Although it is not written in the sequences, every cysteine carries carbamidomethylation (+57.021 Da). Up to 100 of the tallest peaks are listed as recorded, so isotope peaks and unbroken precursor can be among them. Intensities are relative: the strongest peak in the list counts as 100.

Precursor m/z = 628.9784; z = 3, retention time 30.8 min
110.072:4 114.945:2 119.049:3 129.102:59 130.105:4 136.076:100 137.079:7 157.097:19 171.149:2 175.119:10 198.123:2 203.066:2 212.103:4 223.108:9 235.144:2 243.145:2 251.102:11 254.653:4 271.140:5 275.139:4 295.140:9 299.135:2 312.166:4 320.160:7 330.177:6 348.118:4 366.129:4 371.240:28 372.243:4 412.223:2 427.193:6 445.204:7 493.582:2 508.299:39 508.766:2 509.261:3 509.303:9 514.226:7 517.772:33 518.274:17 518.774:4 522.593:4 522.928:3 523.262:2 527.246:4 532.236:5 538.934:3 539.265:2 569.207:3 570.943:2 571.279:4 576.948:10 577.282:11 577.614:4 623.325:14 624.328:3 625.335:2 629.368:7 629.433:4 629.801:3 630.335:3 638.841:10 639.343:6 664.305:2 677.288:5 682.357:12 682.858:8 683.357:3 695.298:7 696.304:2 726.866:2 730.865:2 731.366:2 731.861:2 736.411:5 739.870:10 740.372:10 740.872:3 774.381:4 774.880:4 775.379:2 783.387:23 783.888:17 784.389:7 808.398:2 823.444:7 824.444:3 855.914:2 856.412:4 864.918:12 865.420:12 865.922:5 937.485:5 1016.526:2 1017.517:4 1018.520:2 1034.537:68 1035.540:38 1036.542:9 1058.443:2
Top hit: GVYSDSK(+114.04)PNSIDHPVR
Conf.: 0.99
Elemental formula: C80H125N25O28
Calculated monoisotopic mass: 1883.9126 Da
Error: +0.4 ppm
Bond coverage: 13 of 15
Source protein: Purine-cytosine permease (A0A0F7SRS5)
Protein positions: 49-64
Taxon: Phaffia rhodozyma
Neutral mass: 1883.913 Da
Stretches of unproven order: G1-V2, P14-V15
Peak labels:
175.119  y1+
371.240  y3+
508.299  y4+
254.653  y4++
623.325  y5+
312.166  y5++
736.411  y6+
823.444  y7+
412.223  y7++
937.485  y8+
1034.537  y9+
517.772  y9++
638.841  y10++
682.357  y11++
739.870  y12++
783.387  y13++
522.593  y13+++
864.918  y14++
576.948  y14+++
157.097  b2+
320.160  b3+
855.914  b15++
1016.526  y9-H2O+
1017.517  y9-NH3+
508.766  y9-H2O++
509.261  y9-NH3++
730.865  y12-H2O++
774.381  y13-H2O++
774.880  y13-NH3++
856.412  y14-NH3++
129.102  a2+
203.066  int SD
212.103  int PN
223.108  int YS-CO
251.102  int YS
299.135  int PNS
330.177  int SK(+114.04)
348.118  int YSD-H2O
366.129  int YSD
427.193  int DSK(+114.04)-H2O
445.204  int DSK(+114.04)
527.246  int PNSID
532.236  int SDSK(+114.04)
664.305  int PNSIDH
110.072  imm. H
136.076  imm. Y
130.105  a2+ isotope
137.079  imm. Y isotope
372.243  y3+ isotope
509.303  y4+ isotope
518.274  y9++ isotope
518.774  y9++ 2nd isotope
522.928  y13+++ isotope
523.262  y13+++ 2nd isotope
577.282  y14+++ isotope
577.614  y14+++ 2nd isotope
624.328  y5+ isotope
625.335  y5+ 2nd isotope
639.343  y10++ isotope
682.858  y11++ isotope
683.357  y11++ 2nd isotope
731.366  y12-H2O++ isotope
731.861  y12-H2O++ 2nd isotope
740.372  y12++ isotope
740.872  y12++ 2nd isotope
775.379  y13-NH3++ isotope
783.888  y13++ isotope
784.389  y13++ 2nd isotope
824.444  y7+ isotope
865.420  y14++ isotope
865.922  y14++ 2nd isotope
1018.520  y9-NH3+ isotope
1035.540  y9+ isotope
1036.542  y9+ 2nd isotope

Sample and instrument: Species sampled: Phaffia rhodozyma. Experimental condition: strain: CBS 6938; material: cells; time: 12 h culture; extract: K-ε-GG ubiquitin remnant peptide enrichment. The digesting enzyme was trypsin. Note that the data were acquired on Q Exactive HF-X with HCD fragmentation.